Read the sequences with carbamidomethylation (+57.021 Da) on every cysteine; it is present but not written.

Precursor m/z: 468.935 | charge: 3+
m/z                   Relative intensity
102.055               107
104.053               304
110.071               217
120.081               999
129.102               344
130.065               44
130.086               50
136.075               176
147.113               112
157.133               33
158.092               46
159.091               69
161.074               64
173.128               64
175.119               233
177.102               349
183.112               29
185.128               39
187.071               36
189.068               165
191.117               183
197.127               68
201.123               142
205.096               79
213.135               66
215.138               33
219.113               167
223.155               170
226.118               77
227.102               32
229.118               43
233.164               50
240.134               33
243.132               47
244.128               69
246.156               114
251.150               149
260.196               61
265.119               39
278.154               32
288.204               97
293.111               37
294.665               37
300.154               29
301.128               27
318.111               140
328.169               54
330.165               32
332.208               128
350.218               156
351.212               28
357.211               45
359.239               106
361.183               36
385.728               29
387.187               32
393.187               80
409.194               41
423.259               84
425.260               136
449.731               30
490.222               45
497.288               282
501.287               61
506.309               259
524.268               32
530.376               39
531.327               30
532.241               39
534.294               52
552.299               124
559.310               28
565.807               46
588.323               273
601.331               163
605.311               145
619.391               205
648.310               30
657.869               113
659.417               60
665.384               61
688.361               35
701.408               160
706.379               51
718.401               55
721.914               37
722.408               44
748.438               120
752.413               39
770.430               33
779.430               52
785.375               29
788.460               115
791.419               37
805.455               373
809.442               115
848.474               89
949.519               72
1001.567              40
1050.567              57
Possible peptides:
  HIVFVGSIEYLK, almost certain
PTMs: none
Elemental formula: C68H105N15O17
Monoisotopic mass: 1403.7813 Da
Explained intensity: 37%
Bonds covered: 10 of 11
Source protein: Calcium-activated potassium channel subunit alpha-1 (Kcnma1, Q08460)
Protein positions: 822-833
Taxon: Mus musculus
Neutral mass: 1403.783 Da
What each peak is: 120.081 imm. F, 129.102 y1-H2O, 497.288 b4, 110.071 imm. H, 136.075 imm. Y, 223.155 a2, 350.218 b3, 251.150 b2, 332.208 b3-H2O, 552.299 y4, 809.442 y7, 147.113 y1, 102.055 imm. E, 423.259 y3, 226.118 internal VGS-H2O, 244.128 internal VGS, 665.384 y5, 260.196 y2, 534.294 y4-H2O, 130.086 y1-NH3, 357.211 internal VGSI, 752.413 y6, 791.419 y7-H2O, 387.187 internal GSIE, 330.165 internal SIE
Another precursor seems to contribute: MGELFALR (2+, m/z 468.75): 175.119 y1, 189.068 b2, 288.204 y2, 318.111 b3, 359.239 y3, 506.309 y4, 619.391 y5, 748.438 y6, 805.455 y7

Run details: This sample is of Mus musculus origin. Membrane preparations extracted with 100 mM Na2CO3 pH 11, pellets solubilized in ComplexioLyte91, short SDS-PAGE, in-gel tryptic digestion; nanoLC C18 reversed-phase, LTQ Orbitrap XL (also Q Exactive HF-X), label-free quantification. The sample: genotype: wild type; material: forebrain; extract: integral membrane fraction (carbonate-extracted); time: adult. Enzymatic digestion was performed using trypsin.